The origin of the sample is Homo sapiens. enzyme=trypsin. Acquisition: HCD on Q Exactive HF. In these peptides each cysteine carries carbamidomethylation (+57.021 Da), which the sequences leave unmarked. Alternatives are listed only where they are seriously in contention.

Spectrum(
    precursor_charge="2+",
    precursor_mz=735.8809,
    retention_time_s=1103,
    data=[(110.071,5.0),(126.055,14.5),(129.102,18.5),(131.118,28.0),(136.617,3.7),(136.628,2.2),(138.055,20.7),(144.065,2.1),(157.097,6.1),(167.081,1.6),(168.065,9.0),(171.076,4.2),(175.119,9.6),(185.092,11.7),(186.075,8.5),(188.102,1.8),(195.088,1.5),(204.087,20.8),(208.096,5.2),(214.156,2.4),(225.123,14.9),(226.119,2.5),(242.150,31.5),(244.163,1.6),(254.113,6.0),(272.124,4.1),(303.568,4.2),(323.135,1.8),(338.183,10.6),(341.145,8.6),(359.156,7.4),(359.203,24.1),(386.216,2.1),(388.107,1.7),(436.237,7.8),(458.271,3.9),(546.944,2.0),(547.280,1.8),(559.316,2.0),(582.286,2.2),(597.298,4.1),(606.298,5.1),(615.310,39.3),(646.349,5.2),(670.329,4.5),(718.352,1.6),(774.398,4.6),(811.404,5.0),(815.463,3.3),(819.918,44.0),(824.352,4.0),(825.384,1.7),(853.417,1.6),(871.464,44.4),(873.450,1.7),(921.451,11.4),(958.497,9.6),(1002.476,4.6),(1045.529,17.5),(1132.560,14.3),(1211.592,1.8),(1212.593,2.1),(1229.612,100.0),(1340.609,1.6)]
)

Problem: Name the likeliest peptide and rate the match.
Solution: LQPSSSPQSTVPSR, 0.99

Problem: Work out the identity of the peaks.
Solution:
| m/z | ion |
|---|---|
| 175.119 | y1 |
| 359.203 | y3 |
| 458.271 | y4 |
| 559.316 | y5 |
| 646.349 | y6 |
| 871.464 | y8 |
| 436.237 | y8^2 |
| 958.497 | y9 |
| 1045.529 | y10 |
| 1132.560 | y11 |
| 1229.612 | y12 |
| 615.310 | y12^2 |
| 242.150 | b2 |
| 1211.592 | y12-H2O |
| 1212.593 | y12-NH3 |
| 606.298 | y12-H2O^2 |
| 670.329 | y13-H2O^2 |
| 225.123 | b2-NH3 |
| 582.286 | b6-H2O |
| 214.156 | a2 |
| 157.097 | PS-CO internal |
| 167.081 | PS-H2O internal |
| 185.092 | PS internal |
| 226.119 | QP internal |
| 254.113 | PSS-H2O internal |
| 272.124 | PSS internal |
| 359.156 | PSSS internal |

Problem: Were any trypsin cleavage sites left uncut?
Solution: Zero.

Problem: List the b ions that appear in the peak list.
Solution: b2.

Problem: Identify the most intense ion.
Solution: The peak at m/z 1229.612 is the ion y12, which here means the last 12 residues (PSSSPQSTVPSR), charge 1+.